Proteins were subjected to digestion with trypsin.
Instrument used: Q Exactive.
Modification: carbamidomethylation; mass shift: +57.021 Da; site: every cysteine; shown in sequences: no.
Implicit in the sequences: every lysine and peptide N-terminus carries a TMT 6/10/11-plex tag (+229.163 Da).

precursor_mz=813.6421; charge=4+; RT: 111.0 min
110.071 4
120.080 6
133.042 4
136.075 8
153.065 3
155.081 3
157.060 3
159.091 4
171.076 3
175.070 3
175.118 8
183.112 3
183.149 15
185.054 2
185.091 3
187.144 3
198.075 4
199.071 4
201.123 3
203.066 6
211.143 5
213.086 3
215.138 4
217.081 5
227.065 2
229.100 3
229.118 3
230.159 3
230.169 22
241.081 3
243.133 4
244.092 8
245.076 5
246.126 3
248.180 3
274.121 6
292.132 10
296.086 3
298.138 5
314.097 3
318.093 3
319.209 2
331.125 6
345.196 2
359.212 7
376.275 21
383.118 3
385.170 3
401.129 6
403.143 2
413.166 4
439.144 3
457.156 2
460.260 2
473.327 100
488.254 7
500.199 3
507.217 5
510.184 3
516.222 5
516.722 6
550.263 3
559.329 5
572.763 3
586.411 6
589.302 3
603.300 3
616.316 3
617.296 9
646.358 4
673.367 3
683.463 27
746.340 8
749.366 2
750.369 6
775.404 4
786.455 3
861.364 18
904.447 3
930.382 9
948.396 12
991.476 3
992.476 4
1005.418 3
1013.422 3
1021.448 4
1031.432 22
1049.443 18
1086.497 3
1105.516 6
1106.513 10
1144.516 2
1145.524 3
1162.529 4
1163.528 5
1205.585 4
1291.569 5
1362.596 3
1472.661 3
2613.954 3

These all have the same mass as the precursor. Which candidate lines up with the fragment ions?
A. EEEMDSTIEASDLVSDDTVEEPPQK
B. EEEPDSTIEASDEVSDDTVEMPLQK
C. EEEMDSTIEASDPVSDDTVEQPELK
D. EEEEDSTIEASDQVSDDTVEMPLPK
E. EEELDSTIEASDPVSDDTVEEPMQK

Candidate D: EEEEDSTIEASDQVSDDTVEMPLPK. The b and y ion matches total 4 for A, 4 for B, 4 for C, 14 for D and 4 for E.

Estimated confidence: 99%
Peaks accounted for: {"376.275": "y1", "473.327": "y2", "586.411": "y3", "683.463": "y4", "359.212": "b1", "488.254": "b2", "617.296": "b3", "746.340": "b4", "861.364": "b5", "948.396": "b6", "1049.443": "b7", "1162.529": "b8", "1291.569": "b9", "1362.596": "b10", "930.382": "b6-H2O", "1031.432": "b7-H2O", "1144.516": "b8-H2O", "460.260": "a2", "589.302": "a3", "1021.448": "a7", "175.070": "DS-CO internal", "183.112": "TV-H2O internal", "183.149": "PL-CO internal", "185.054": "DS-H2O internal", "187.144": "TI-CO internal", "199.071": "DT-H2O internal", "201.123": "TV internal", "203.066": "DS internal", "211.143": "PL internal", "215.138": "TI internal", "217.081": "DT internal", "227.065": "ED-H2O internal", "229.100": "MP internal", "229.118": "VE internal", "243.133": "IE internal", "244.092": "DQ internal", "245.076": "ED internal", "318.093": "SDD internal", "331.125": "SDQ internal", "403.143": "EASD internal", "230.169": "cleaved tag", "1145.524": "b8-H2O 13C", "1163.528": "b8 13C"}